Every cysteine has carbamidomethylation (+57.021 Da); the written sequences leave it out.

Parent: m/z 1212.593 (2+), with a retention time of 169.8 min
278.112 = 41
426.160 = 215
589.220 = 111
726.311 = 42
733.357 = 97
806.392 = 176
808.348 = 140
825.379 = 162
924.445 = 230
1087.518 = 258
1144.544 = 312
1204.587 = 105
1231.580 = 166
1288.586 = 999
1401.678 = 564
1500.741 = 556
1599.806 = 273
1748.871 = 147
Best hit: AVYNYDVVVLGSGPAGEGAAMNAAK
Confidence in the match: fairly high
Elemental formula: C106H166N28O35S | Monoisotopic mass: 2423.1791 Da | Share of listed intensity explained: 87% | Cleavages seen: 10 of 24 | Protein's organism: Pseudomonas putida | Order taken from the database: A1-D6, P14-E17, A19-K25
Marked peaks: 733.357 -> y8 | 1087.518 -> y12 | 1144.544 -> y13 | 1231.580 -> y14 | 1288.586 -> y15 | 1401.678 -> y16 | 1500.741 -> y17 | 1599.806 -> y18 | 726.311 -> b6 | 825.379 -> b7 | 924.445 -> b8 | 1748.871 -> b18 | 808.348 -> b7-NH3 | 278.112 -> YN internal

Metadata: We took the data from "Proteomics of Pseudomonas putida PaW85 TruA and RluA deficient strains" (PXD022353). The analysed material came from Pseudomonas putida KT2440. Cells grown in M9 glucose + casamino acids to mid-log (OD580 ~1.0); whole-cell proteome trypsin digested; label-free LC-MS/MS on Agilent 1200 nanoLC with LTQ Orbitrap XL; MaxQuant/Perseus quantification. The sample: strain: PaW85 (KT2440 isogenic); material: whole cells; genotype: wild type; medium: M9 glucose + casamino acids; time: mid-log phase. Protein digestion was performed with trypsin. MS used: LTQ Orbitrap XL.